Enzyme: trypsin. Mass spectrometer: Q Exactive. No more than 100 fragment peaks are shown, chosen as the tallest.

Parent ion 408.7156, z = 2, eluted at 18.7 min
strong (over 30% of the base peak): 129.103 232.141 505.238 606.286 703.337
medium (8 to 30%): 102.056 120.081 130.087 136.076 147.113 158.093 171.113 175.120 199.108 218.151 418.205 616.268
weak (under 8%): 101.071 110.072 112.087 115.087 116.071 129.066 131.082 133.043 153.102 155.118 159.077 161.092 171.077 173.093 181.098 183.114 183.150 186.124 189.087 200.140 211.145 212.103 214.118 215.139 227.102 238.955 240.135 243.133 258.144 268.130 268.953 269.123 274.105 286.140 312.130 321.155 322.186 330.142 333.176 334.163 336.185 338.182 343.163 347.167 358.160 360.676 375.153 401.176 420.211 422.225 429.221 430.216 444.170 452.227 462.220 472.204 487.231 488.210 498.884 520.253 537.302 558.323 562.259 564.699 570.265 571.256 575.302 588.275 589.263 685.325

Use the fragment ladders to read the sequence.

The uncharged mass of the precursor at m/z 408.7156 (2+) is 815.417 Da.

y series, read from the C-terminus, starting from water plus a proton (19.018):
y1 175.120: +156.102 = R
y2 232.141: +57.021 = G
y3 347.167: +115.026 = D
y4 418.205: +71.038 = A
y5 505.238: +87.033 = S
y6 606.286: +101.048 = T
y7 703.337: +97.051 = P
Subtract the last y ion from the whole peptide (MH+): 113.09 = L/I

The matched peptide reads IPTSADGR and has a calculated mass of 815.414 Da. Caveat: nothing in these steps tells L from I.

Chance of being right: 0.99
Fragment ions: 175.120 = y1, 232.141 = y2, 347.167 = y3, 418.205 = y4, 505.238 = y5, 606.286 = y6, 703.337 = y7, 211.145 = b2, 158.093 = y1-NH3, 330.142 = y3-NH3, 401.176 = y4-NH3, 487.231 = y5-H2O, 488.210 = y5-NH3, 588.275 = y6-H2O, 589.263 = y6-NH3, 685.325 = y7-H2O, 183.150 = a2, 131.082 = internal SA-CO, 159.077 = internal SA, 161.092 = internal TS-CO, 171.077 = internal TS-H2O, 171.113 = internal PT-CO, 181.098 = internal PT-H2O, 189.087 = internal TS, 199.108 = internal PT, 268.130 = internal PTS-H2O, 274.105 = internal SAD, 286.140 = internal PTS, 375.153 = internal TSAD, 472.204 = internal PTSAD, 112.087 = Imm-R-NH3